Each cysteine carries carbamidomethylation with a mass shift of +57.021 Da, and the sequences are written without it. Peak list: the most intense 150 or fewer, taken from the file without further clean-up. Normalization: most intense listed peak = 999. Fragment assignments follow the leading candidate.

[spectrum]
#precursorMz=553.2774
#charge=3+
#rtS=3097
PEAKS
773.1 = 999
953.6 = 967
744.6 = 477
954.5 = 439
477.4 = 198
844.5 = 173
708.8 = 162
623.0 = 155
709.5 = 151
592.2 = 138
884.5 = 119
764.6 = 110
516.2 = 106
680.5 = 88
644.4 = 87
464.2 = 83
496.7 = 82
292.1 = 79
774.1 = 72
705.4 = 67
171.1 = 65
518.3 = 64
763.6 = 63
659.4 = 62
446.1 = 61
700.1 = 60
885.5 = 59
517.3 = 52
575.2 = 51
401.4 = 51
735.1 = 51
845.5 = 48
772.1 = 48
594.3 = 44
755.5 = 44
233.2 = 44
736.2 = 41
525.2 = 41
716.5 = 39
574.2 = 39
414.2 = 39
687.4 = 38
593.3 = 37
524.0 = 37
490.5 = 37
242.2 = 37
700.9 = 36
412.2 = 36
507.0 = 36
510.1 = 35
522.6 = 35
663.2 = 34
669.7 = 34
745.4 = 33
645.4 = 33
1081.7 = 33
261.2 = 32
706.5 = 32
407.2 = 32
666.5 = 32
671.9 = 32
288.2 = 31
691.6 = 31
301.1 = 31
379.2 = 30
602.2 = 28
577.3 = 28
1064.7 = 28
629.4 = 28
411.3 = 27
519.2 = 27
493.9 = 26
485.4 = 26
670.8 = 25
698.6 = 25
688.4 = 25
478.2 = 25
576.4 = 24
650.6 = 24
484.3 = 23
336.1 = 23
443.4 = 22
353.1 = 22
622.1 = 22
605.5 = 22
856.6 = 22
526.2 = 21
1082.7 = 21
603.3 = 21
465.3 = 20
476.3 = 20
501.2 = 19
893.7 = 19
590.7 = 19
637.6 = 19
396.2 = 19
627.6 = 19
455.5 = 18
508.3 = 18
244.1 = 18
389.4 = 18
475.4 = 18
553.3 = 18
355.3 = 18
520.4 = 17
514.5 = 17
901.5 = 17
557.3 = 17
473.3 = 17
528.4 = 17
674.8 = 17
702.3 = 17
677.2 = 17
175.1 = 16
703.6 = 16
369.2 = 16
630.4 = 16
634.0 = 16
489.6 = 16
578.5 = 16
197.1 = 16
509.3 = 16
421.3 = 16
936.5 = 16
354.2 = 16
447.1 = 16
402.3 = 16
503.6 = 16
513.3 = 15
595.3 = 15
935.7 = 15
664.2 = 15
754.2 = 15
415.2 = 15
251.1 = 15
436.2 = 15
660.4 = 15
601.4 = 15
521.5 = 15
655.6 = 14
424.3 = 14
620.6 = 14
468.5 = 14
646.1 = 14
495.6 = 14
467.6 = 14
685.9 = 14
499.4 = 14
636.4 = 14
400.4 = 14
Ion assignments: y2+ +LR = 288.2, y3+ +I = 401.4, y4+ +D = 516.2, y5+ +Q = 644.4, y6+ +E(-18.01) = 755.5, y7+ +T = 856.6, y8+ +P = 953.6, y8++ = 477.4, y9+ +Q = 1081.7, y10++ +Y = 623.0, y11++ +D = 680.5, y12++ +G = 708.8, y13++ +A = 744.6, y14++ +G = 773.1, b2+ +IG = 171.1, b3+ +A = 242.2, b5+ +GD = 414.2, b6+ +Y = 577.3, b7+ +Q = 705.4, y3+ iso1 = 402.3, b5+ iso1 = 415.2, y5+ iso1 = 645.4, b7+ iso1 = 706.5, y8+ iso1 = 954.5, y9+ iso1 = 1082.7
Candidate sequences:
1) IGAGDYQPTE(-18.01)QDILR | 60%
2) IGAGDYQPT(-18.01)EQDILR | 30%
The doubt is over which residue is modified.

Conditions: Species listed for the study: Mus musculus and Rattus norvegicus. Sample conditions: material: brain membrane fraction; treatment: affinity purification with anti-NXPH1; method: Orbitrap Elite, CID top10. The digestion used trypsin. Ion dissociation was performed by CID. Expect fragment mass errors of up to 0.5 m/z.